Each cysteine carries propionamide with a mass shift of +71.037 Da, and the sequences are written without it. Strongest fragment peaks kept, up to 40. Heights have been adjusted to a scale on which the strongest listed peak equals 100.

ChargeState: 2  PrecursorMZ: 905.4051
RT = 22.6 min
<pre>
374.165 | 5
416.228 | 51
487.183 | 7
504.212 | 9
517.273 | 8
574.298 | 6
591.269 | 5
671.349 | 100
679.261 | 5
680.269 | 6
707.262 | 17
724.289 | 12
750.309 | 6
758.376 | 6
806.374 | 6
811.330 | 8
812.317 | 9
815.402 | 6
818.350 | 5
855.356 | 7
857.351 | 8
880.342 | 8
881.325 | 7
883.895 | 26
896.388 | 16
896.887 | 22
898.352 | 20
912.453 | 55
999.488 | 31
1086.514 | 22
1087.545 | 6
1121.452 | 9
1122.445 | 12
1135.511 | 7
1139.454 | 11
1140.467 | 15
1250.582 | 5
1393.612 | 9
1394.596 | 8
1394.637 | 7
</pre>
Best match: SGDR[Deamidated]SGYSSPGSPGTPGSR
How sure: fair, 65%
What each peak is: 416.228 = y4; 487.183 = b5-17; 504.212 = b5; 517.273 = y5; 574.298 = y6; 671.349 = y7; 707.262 = b7-17; 724.289 = b7; 758.376 = y8; 811.330 = b8; 815.402 = y9; 818.350 = b18^2; 880.342 = b9-18; 881.325 = b9-17; 896.388 = precursor-18^2; 896.887 = precursor-17^2; 898.352 = b9; 912.453 = y10; 999.488 = y11; 1086.514 = y12; 1121.452 = b12-18; 1122.445 = b12-17; 1139.454 = b12; 1140.467 = b12 M+1; 1393.612 = y15; 1394.596 = b15

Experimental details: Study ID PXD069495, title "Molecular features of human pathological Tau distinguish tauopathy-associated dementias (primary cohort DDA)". The sample comes from Homo sapiens. Proteins were cut into peptides with trypsin. Acquisition instrument: timsTOF Pro.